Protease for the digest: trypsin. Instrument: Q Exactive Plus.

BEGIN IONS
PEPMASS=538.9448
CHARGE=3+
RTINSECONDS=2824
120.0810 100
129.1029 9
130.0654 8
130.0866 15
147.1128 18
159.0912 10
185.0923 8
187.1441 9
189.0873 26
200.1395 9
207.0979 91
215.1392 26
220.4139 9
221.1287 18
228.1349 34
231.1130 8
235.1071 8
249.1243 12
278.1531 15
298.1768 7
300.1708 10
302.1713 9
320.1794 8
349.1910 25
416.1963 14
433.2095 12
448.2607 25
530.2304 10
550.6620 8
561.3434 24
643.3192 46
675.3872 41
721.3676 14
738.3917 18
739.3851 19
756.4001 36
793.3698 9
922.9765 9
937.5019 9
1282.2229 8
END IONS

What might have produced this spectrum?
1. FTTTLNDFNLVAMK (0.99)

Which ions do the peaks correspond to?
120.08 F immonium, 129.10 y1-H2O, 130.09 y1-NH3, 147.11 y1, 187.14 int. TL-CO, 200.14 int. LN-CO, 215.14 int. TL, 221.13 a2, 228.13 int. LN, 231.11 b2-H2O, 249.12 b2, 278.15 y2, 349.19 y3, 433.21 b4-H2O, 448.26 y4, 561.34 y5, 675.39 y6, 793.37 b7

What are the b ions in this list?
b2 and b7.

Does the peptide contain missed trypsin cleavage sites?
None.

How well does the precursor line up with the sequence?
The theoretical value, m/z 538.9447, yields a relative error of +0.1 ppm.